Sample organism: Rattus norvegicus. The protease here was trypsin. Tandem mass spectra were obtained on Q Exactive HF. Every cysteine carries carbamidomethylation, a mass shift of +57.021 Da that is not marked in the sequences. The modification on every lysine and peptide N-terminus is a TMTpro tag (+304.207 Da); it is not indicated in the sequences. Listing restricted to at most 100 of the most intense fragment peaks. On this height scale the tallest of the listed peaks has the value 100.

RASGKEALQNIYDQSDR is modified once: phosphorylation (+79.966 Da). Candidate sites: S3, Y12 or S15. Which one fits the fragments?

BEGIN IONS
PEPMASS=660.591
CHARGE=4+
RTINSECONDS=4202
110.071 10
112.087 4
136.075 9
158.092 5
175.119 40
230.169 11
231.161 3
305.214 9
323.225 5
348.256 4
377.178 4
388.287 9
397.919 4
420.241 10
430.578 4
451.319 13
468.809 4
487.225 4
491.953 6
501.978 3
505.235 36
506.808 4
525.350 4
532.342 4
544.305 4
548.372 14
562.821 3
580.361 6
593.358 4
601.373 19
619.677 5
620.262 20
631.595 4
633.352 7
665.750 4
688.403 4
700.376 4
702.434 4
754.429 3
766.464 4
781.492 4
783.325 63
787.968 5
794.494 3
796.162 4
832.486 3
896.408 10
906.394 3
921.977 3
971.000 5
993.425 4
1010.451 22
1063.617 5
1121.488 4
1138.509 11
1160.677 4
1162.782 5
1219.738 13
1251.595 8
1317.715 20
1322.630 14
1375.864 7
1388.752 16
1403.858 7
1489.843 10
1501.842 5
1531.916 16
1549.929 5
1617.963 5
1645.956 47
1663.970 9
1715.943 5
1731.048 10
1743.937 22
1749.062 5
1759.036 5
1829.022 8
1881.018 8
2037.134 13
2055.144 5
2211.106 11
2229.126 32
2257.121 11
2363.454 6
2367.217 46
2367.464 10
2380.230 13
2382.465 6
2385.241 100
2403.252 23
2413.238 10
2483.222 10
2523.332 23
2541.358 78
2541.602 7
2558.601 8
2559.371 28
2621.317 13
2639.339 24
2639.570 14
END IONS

It sits on S3: RAS[+79.9663]GKEALQNIYDQSDR. Placement on S3 fits y6 at 783.325, y8 at 1010.451 and b10 at 1743.937; placement on Y12 does not. Supporting ion data: y4 at 505.235, y6 at 783.325 and b10 at 1743.937. Fit: S3, not S15.

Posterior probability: 0.99
Ion assignments: 783.325: y6, 1645.956: b10-H3PO4, 175.119: y1, 505.235: y4, 2639.339: parent, 1743.937: b10, 1010.451: y8, 1317.715: b6, 620.262: y5, 601.373: b3-H3PO4, 1388.752: b7, 1531.916: b9-H3PO4, 1322.630: y11, 2037.134: b13-H3PO4, 1219.738: b6-H3PO4, 1138.509: y9, 896.408: y7, 305.214: intact tag, 136.075: Y immonium, 1251.595: y10, 1403.858: b8-H3PO4, 158.092: y1-NH3, 1715.943: a10, 1501.842: b8, 971.000: y14(2+), 619.677: b11(3+), 1759.036: b11-H3PO4, 993.425: y8-NH3, 377.178: y3, 1121.488: y9-NH3, 487.225: y4-H2O, 766.464: b9-H3PO4(2+), 112.087: R-NH3 immonium, 702.434: b8-H3PO4(2+), 231.161: b1(2+)